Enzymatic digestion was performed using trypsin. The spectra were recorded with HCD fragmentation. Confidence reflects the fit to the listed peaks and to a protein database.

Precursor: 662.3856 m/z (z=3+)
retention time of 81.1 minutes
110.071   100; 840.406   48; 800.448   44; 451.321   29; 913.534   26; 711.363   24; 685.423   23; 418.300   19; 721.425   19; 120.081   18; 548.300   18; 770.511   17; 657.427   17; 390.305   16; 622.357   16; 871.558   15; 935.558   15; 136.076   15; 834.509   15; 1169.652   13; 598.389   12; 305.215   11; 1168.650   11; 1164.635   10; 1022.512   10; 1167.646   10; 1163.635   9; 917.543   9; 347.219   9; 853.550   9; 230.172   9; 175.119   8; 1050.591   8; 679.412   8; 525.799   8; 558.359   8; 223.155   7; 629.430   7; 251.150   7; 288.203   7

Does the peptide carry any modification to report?
Yes, this peptide carries a TMTpro tag on the N-terminus, oxidation on M2 and a TMTpro tag on K12.

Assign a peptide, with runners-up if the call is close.
(tmtpro)-IM(ox)GVLTHLDSFK(tmtpro) (confidence 0.99)

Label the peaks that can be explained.
y1 = 451.321; y2 = 598.389; y3 = 685.423; y4 = 800.448; y5 = 913.534; y6 = 1050.591; y6(2+) = 525.799; b1 = 418.300; b3 = 622.357; b4 = 721.425; b5 = 834.509; b6 = 935.558; b3-CH4SO = 558.359; b4-CH4SO = 657.427; b5-CH4SO = 770.511; b6-CH4SO = 871.558; b6-H2O = 917.543; a1 = 390.305; int HL-CO = 223.155; int HL = 251.150; H immonium = 110.071; F immonium = 120.081; whole tag = 305.215